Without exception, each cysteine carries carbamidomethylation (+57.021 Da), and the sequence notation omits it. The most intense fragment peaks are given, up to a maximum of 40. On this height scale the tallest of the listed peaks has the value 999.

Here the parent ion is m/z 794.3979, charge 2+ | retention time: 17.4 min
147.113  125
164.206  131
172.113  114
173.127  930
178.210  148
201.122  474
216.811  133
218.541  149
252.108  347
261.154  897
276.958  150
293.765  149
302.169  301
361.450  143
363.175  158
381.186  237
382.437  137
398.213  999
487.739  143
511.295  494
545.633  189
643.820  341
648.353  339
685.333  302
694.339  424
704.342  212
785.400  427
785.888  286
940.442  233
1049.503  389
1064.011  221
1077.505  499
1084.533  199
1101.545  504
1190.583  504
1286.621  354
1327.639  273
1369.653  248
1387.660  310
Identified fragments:
147.11 → y1
173.13 → a2
201.12 → b2
252.11 → int(HN)
261.15 → y2
302.17 → b3
381.19 → y3-NH3
398.21 → y3
511.30 → y4
643.82 → y11++
648.35 → y5
685.33 → y12-H2O++
694.34 → y12++
785.89 → precursor-NH3++
940.44 → b9
1049.50 → a10
1077.51 → b10
1101.55 → y9
1190.58 → b11
1286.62 → y11
1327.64 → b12
1369.65 → y12-H2O
Proposed peptide: SLTGQSTQHHIHNK - near certain, 99%
Theoretical neutral mass: 1586.7914 Da
Mass error: -6.4 ppm
Backbone bonds with an ion: 8 of 13
Protein: Helix-turn-helix-domain containing protein, AraC type (Fjoh_2324, A5FHG6)
Protein positions: 242-255
Protein's organism: Flavobacterium johnsoniae
Precursor neutral mass: 1586.781 Da
Residues the ladder does not order: S1-L2, G4-Q5, S6-H9

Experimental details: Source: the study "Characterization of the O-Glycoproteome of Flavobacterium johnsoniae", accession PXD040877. The sample was obtained from Flavobacterium johnsoniae UW101. The sample: strain: UW101; material: soluble fraction; extract: SDS-PAGE gel bands, trypsin digest. Digestion: trypsin. Instrument: Orbitrap Fusion Lumos.